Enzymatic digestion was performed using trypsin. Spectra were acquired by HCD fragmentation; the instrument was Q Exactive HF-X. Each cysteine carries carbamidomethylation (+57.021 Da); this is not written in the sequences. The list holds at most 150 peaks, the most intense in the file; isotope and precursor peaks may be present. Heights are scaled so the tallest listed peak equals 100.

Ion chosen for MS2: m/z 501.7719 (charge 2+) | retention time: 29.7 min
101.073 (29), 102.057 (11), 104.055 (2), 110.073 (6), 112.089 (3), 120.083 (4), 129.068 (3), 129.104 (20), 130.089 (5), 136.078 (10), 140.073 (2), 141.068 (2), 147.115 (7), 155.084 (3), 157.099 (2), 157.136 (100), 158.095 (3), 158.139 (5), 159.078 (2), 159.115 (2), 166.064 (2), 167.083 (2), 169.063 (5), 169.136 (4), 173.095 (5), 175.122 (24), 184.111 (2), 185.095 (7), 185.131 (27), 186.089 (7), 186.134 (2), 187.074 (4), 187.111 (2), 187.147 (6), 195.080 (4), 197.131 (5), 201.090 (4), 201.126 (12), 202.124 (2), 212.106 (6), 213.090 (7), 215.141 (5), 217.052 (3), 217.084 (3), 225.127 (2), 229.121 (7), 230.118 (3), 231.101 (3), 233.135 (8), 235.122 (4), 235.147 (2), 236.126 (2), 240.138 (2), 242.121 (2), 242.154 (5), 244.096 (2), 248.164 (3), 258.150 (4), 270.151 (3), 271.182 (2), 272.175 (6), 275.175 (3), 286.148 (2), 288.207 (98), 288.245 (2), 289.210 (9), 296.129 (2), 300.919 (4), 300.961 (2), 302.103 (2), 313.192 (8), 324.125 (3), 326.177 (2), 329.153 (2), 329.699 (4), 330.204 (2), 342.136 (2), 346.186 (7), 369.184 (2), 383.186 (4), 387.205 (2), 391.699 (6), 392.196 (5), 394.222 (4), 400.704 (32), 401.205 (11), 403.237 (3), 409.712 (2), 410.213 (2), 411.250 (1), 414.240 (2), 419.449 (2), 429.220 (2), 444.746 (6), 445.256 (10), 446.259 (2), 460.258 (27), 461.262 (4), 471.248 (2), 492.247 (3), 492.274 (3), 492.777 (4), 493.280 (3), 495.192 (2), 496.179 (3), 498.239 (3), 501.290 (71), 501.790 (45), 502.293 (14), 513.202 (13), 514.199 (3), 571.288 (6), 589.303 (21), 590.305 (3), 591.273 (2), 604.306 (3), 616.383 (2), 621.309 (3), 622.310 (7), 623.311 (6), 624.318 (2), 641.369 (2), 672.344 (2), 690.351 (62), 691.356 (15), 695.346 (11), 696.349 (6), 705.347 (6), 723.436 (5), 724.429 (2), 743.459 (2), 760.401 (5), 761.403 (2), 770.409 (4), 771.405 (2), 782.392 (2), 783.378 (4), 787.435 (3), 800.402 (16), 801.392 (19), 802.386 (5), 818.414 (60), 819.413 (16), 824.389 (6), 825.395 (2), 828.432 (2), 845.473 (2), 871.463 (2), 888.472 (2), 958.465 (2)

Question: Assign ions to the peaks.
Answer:
101.07 Q immonium
102.06 E immonium
112.09 R-NH3 immonium
157.14 a2
158.10 y1-NH3
158.14 a2 M+1
159.08 EG-CO internal
169.06 EG-H2O internal
175.12 y1
185.13 b2
186.13 b2 M+1
187.07 EG internal
201.13 DI-CO internal
202.12 QT-CO internal
212.11 QT-H2O internal
213.09 TE-H2O internal
229.12 DI internal
230.12 QT internal
231.10 TE internal
242.15 IQ internal
271.18 y2-NH3
286.15 y5-H2O++
288.21 y2
289.21 y2 M+1
302.10 EGD internal
313.19 b3
400.70 y7-H2O++
401.21 y7-H2O++ M+1
403.24 y3
409.71 y7++
410.21 y7++ M+1
414.24 b4
460.26 y4
461.26 y4 M+1
571.29 y5-H2O
589.30 y5
590.31 y5 M+1
672.34 y6-H2O
690.35 y6
691.36 y6 M+1
800.40 y7-H2O
801.39 y7-NH3
818.41 y7
819.41 y7 M+1

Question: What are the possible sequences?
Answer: AIQTEGDIR [99%]

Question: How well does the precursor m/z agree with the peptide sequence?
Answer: Calculation gives m/z 501.7644, hence an error of +15.0 ppm.

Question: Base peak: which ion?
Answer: m/z 157.136 corresponds to a2, i.e. the first 2 residues (AI), charge 1+, minus CO.

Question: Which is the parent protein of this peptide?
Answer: Transporter (CKN69_12595, A0A7Z8CWN0, Carnobacterium divergens), residues 311 to 319 (other genes whose proteins hold it: 1).